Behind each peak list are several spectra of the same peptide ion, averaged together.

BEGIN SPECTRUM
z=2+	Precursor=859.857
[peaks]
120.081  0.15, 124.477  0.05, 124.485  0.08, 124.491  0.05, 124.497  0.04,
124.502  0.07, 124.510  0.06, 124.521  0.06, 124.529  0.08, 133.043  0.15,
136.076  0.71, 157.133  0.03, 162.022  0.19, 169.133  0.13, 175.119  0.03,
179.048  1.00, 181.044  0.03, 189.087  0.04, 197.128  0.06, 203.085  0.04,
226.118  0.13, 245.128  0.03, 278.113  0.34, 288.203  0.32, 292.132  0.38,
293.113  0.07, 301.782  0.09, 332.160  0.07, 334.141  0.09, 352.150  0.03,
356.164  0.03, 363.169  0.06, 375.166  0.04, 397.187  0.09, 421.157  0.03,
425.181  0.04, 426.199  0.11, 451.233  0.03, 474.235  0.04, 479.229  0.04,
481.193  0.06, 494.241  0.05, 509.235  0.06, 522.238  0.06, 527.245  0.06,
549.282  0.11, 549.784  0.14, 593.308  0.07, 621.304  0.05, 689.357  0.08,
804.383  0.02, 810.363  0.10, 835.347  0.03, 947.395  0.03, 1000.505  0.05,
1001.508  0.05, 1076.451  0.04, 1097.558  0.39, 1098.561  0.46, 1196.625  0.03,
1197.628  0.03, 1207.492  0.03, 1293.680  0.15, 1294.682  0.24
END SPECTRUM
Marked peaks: [(179.048, "y1"), (136.076, "immonium Y"), (292.132, "y2"), (133.043, "immonium C(cam)"), (426.199, "internal PQEA"), (334.141, "b3-H2O"), (527.245, "internal PQEAT"), (481.193, "b4"), (363.169, "y3"), (1076.451, "b10-H2O"), (189.087, "b2"), (352.150, "b3"), (421.157, "internal SMMA"), (1207.492, "b11-H2O"), (835.347, "b7")]
First choice: TSYEPQEATSMMALC(+57.02), confident, 99%
Formula: C70H111N17O27S3 | Matched intensity: 38% | Backbone bonds with an ion: 7 of 14 | Source protein: Protease HtpX (htpX, P23894) | Protein's organism: Escherichia coli | Order taken from the database: T1-S2, P5-E7, A8-M12

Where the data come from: This one is from Escherichia coli. Fragmentation was done with HCD.